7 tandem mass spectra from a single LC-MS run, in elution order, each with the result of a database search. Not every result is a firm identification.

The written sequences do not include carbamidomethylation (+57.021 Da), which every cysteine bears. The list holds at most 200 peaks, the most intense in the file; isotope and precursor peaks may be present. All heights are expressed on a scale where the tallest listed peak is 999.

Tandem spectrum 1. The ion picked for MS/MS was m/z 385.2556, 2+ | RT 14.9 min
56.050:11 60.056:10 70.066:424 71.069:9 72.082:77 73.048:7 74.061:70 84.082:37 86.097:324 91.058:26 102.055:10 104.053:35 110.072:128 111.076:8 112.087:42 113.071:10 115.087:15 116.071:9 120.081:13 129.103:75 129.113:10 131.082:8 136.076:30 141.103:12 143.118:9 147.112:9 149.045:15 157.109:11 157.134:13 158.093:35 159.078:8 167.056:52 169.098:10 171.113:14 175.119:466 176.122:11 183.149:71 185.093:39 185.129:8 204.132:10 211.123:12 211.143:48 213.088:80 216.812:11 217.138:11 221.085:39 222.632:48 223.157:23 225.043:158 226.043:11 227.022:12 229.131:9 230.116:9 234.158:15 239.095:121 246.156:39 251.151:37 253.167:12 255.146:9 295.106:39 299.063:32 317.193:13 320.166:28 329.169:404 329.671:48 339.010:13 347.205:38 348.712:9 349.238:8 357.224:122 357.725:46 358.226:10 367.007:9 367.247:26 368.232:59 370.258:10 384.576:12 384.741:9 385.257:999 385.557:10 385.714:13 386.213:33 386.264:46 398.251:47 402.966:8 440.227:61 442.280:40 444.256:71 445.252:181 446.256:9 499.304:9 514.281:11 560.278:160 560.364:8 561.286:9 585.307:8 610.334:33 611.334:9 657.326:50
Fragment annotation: none
Possible peptides: unassigned
Measured neutral mass: 768.497 Da

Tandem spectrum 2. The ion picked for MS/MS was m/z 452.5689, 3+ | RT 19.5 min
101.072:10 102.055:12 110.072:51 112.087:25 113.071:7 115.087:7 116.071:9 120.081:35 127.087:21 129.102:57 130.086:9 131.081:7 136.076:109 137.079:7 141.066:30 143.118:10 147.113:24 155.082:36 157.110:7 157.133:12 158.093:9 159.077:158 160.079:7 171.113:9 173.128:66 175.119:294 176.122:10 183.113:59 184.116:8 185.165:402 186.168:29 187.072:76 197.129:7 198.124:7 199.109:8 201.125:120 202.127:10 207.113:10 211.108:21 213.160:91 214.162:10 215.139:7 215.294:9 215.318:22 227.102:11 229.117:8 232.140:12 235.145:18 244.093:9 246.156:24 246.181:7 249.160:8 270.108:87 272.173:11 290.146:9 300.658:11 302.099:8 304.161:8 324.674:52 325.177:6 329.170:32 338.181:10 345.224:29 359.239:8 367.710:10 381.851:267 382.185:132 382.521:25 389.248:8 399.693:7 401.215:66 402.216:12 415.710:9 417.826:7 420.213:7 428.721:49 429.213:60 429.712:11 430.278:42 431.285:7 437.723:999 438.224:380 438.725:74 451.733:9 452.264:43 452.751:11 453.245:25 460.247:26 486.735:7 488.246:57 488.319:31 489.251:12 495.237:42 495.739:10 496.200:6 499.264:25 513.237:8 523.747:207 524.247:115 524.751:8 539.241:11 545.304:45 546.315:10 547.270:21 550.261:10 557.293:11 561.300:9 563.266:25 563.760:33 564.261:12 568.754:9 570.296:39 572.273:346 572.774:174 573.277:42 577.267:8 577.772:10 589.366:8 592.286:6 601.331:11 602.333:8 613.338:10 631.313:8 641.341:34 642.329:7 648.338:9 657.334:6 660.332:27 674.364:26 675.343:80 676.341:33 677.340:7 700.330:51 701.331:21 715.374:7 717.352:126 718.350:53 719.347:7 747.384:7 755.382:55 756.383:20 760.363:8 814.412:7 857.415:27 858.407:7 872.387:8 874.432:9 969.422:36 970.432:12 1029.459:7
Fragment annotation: y1 +R at 175.119 | y2 +D at 290.146 | y5 +TTR at 648.338 | y5^2+ at 324.674 | y7 +PE at 874.432 | y7^2+ at 437.723 | y8^2+ +D at 495.237 | y9^2+ +G at 523.747 | y10^2+ +P at 572.273 | y10^3+ at 381.851 | b2 +VI at 213.160 | y1-H2O at 157.110 | y1-NH3 at 158.093 | y5-NH3 at 631.313 | y6-NH3 at 760.363 | y7-NH3 at 857.415 | y7-H2O^2+ at 428.721 | y9-NH3 at 1029.459 | y10-H2O^2+ at 563.266 | y10-NH3^2+ at 563.760 | b6-H2O at 561.300 | a2 at 185.165 | int. PG-CO at 127.087 | int. PG at 155.082 | int. PE-CO at 199.109 | int. PE at 227.102 | int. PGD at 270.108 | int. ETTR at 488.246 | int. PGDPE at 496.200 | int. PETTRD at 700.330 | immonium E at 102.055 | immonium R-NH3 at 112.087 | y1 isotope at 176.122 | a2 isotope at 186.168 | b2 isotope at 214.162 | y5^2+ isotope at 325.177 | y10^3+ isotope at 382.185 | y10^3+ 2nd isotope at 382.521 | y7^2+ isotope at 438.224 | y7^2+ 2nd isotope at 438.725 | int. ETTR isotope at 489.251 | y8^2+ isotope at 495.739 | y9^2+ isotope at 524.247 | y9^2+ 2nd isotope at 524.751 | y10-NH3^2+ isotope at 564.261 | y10^2+ isotope at 572.774 | y10^2+ 2nd isotope at 573.277 | int. PETTRD isotope at 701.331
Possible peptides: {"VIPGDPETTRDR": "95%"}
Calculated mass: 1354.6841 Da; Precursor error: +0.6 ppm; Intensity explained: 64%; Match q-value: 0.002; Protein: LmbE-like protein (FRAAL5288, Q0RF30); Measured neutral mass: 1354.685 Da; Stretches of unproven order: V1-I2, P6-E7, T8-R10

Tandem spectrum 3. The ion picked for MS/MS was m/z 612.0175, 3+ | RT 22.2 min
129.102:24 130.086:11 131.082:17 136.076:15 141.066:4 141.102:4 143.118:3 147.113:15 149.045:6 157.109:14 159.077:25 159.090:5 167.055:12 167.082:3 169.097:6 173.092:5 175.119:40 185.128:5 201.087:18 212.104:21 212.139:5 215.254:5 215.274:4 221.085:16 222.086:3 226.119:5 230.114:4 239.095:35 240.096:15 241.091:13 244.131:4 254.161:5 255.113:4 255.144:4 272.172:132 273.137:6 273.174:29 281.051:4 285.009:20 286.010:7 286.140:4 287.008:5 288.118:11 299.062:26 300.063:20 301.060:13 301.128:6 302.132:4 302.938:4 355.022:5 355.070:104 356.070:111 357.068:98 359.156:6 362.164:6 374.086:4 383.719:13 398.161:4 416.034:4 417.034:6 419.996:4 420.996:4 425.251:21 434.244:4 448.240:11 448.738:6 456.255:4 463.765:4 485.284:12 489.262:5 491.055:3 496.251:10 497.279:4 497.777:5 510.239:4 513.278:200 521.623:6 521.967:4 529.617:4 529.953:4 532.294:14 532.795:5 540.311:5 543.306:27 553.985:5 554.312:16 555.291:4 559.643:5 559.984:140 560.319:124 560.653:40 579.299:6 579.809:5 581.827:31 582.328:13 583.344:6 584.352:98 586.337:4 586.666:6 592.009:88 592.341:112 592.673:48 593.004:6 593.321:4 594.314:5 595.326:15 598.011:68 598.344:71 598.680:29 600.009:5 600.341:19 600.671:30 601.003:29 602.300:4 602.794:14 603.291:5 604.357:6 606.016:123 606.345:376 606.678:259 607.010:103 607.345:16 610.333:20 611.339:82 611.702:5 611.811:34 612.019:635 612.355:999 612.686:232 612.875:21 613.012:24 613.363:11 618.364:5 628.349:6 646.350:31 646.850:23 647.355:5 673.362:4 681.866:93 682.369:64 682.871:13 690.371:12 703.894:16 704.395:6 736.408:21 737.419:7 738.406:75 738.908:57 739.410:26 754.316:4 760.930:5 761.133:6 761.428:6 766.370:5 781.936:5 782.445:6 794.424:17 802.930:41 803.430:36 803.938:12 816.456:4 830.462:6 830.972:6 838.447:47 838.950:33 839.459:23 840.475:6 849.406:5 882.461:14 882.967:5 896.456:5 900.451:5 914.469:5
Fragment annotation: none
Possible peptides: no peptide assigned
Measured neutral mass: 1833.031 Da

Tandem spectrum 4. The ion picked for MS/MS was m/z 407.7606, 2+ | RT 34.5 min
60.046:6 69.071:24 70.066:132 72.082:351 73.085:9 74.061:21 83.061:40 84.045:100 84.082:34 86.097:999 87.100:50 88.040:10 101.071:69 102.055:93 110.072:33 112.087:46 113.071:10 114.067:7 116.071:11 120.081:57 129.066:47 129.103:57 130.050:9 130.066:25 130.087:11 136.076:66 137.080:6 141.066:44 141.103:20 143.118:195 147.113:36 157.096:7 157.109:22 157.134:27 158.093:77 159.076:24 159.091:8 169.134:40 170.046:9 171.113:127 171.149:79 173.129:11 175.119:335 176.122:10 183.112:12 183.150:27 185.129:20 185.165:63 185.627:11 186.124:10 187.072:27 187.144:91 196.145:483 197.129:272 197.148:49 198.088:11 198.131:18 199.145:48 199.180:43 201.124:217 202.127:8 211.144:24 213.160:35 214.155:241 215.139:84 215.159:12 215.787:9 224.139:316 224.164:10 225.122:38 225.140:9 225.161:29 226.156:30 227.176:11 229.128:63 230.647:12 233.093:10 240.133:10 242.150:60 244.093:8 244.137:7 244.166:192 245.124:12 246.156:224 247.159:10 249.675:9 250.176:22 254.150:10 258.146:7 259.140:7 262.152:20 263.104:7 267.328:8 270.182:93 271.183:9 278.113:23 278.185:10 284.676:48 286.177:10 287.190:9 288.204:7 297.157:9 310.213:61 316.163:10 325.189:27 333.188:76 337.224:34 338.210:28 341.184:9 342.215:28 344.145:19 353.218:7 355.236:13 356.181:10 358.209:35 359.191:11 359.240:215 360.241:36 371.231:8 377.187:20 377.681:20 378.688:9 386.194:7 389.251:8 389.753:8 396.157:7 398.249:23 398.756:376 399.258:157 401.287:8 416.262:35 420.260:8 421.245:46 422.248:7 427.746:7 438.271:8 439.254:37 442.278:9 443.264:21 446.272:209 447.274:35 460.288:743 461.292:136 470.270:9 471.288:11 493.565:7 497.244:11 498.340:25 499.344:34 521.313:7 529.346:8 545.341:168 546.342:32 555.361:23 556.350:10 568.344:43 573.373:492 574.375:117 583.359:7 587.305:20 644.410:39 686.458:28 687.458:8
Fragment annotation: y1 +R at 175.119 | y2 +A at 246.156 | y3 +I at 359.240 | y4 +T at 460.288 | y4^2+ at 230.647 | y5 +I at 573.373 | y5^2+ at 287.190 | y6 +L at 686.458 | b2 +QL at 242.150 | b3 +I at 355.236 | y1-H2O at 157.109 | y1-NH3 at 158.093 | y2-NH3 at 229.128 | y3-NH3 at 342.215 | y4-H2O at 442.278 | y4-NH3 at 443.264 | y5-H2O at 555.361 | y5-NH3 at 556.350 | y5-H2O^2+ at 278.185 | b2-H2O at 224.139 | b2-NH3 at 225.122 | b3-H2O at 337.224 | b3-NH3 at 338.210 | b4-H2O at 438.271 | b4-NH3 at 439.254 | a1 at 101.071 | a2 at 214.155 | precursor-H2O^2+ at 398.756 | int. IA-CO at 157.134 | int. IA at 185.129 | int. IT-CO at 187.144 | int. IT-H2O at 197.129 | int. LI-CO at 199.180 | int. IT at 215.139 | int. LI at 227.176 | int. TIA at 286.177 | int. ITIA at 399.258 | immonium T at 74.061 | immonium Q-NH3 at 84.045 | immonium L/I at 86.097 | immonium R-NH3 at 112.087 | immonium L/I isotope at 87.100 | y1 isotope at 176.122 | int. IT-H2O isotope at 198.131 | a2 isotope at 215.159 | b2-H2O isotope at 225.140 | y2 isotope at 247.159 | y3 isotope at 360.241 | y4 isotope at 461.292 | y5 isotope at 574.375 | y6 isotope at 687.458
Possible peptides: {"QLITIAR": "90%"}
Calculated mass: 813.5072 Da; Precursor error: -0.7 ppm; Intensity explained: 57%; Measured neutral mass: 813.507 Da; Stretches of unproven order: none

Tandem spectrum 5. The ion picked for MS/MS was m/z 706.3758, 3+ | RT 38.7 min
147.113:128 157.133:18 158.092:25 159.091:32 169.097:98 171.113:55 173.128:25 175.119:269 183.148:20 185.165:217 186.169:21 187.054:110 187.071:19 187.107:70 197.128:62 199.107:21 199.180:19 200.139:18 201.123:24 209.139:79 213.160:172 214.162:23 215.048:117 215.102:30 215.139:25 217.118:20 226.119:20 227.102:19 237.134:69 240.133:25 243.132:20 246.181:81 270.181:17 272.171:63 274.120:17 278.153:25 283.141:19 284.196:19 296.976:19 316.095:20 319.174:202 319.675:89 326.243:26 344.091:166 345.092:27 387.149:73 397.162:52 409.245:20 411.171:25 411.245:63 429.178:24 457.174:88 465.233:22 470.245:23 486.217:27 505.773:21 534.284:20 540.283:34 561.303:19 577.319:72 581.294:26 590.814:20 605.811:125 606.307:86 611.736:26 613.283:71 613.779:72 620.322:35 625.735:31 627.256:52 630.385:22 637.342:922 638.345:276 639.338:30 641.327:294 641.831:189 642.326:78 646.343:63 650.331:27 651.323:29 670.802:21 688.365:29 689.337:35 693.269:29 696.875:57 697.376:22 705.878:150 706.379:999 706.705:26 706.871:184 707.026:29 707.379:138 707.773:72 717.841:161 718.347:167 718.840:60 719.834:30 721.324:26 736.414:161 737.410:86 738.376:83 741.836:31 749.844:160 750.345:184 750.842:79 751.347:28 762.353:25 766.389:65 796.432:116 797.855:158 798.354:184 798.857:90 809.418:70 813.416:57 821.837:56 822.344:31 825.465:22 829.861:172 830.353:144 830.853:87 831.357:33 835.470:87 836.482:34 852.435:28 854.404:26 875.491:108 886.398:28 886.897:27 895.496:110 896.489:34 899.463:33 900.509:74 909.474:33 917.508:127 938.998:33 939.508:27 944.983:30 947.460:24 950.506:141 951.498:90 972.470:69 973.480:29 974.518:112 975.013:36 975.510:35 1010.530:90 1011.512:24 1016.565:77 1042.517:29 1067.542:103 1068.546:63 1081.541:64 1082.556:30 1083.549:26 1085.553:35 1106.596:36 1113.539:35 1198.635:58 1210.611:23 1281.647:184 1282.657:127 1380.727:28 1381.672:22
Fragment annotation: none
Possible peptides: no peptide assigned
Measured neutral mass: 2116.106 Da

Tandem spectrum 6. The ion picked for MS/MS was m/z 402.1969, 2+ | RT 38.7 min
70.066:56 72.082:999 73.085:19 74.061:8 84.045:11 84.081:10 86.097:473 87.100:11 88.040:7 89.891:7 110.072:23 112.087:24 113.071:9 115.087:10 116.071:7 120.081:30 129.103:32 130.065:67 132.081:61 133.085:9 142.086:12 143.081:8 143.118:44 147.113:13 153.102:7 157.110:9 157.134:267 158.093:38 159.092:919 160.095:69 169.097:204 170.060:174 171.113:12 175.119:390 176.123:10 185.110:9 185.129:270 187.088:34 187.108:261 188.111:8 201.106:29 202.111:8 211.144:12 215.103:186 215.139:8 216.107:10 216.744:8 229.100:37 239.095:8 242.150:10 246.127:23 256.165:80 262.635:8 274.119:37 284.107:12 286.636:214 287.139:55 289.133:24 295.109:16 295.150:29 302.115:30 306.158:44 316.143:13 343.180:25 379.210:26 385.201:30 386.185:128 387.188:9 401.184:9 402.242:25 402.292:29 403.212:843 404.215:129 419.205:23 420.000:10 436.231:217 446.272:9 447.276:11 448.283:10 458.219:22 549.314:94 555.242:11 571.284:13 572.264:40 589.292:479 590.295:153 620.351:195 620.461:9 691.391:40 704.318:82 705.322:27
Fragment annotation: none
Possible peptides: no confident match
Measured neutral mass: 802.379 Da

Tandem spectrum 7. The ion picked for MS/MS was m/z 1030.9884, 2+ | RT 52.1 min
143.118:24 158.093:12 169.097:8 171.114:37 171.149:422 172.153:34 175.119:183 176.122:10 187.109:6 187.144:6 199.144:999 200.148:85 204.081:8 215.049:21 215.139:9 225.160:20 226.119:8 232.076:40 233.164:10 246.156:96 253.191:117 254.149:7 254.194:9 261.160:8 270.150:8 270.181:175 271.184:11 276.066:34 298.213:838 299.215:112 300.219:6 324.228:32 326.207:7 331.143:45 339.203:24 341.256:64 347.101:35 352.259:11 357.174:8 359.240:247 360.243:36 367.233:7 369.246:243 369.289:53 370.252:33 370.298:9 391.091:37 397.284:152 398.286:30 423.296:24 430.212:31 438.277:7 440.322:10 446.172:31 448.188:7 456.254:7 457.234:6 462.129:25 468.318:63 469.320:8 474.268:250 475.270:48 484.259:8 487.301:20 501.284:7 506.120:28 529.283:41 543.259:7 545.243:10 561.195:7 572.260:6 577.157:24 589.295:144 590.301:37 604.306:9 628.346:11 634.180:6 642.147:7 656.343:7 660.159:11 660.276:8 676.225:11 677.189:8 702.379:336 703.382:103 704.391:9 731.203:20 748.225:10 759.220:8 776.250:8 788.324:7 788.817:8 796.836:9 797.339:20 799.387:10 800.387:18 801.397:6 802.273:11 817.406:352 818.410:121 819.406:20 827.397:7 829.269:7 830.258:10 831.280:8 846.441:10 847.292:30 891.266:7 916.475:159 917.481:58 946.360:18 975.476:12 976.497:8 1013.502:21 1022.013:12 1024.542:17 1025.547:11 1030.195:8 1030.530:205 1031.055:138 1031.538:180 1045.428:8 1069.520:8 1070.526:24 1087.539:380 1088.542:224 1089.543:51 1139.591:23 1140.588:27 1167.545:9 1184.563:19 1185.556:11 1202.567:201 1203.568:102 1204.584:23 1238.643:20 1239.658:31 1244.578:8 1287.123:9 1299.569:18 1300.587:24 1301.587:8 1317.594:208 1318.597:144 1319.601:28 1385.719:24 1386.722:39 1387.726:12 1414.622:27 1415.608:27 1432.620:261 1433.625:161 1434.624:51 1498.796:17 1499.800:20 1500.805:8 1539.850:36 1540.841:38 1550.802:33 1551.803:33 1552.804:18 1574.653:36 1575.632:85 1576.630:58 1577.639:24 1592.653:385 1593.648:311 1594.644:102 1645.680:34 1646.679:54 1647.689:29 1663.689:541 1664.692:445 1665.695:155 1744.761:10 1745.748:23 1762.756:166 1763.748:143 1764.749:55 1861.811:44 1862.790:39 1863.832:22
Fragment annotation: none
Possible peptides: no confident match
Measured neutral mass: 2059.962 Da

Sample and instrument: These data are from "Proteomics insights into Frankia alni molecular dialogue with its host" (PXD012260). In terms of species, the sample is from Frankia alni ACN14a. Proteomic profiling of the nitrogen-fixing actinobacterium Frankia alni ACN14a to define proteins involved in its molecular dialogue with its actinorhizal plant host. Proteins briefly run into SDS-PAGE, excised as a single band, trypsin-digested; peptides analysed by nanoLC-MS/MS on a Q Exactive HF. The sample: strain: ACN14a. Protein cleavage by trypsin.